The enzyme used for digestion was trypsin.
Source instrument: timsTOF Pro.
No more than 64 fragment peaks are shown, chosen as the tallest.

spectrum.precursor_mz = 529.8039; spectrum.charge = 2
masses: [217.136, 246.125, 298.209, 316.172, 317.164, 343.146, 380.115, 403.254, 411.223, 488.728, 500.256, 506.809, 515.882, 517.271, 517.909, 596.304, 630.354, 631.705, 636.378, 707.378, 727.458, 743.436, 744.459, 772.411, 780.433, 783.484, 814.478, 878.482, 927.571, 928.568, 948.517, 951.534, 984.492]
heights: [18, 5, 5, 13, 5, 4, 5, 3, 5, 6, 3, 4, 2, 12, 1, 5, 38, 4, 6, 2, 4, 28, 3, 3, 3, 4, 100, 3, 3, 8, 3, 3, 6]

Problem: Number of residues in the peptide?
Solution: 9 residues.

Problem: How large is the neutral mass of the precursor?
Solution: The value is 1057.593 Da, the product of (m/z − 1.00728) and 2.

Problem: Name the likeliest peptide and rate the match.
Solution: MIAILDNLR 0.99

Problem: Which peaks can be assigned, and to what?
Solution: 217.136: a2, 316.172: b3, 517.271: y4, 630.354: y5, 743.436: y6, 814.478: y7, 927.571: y8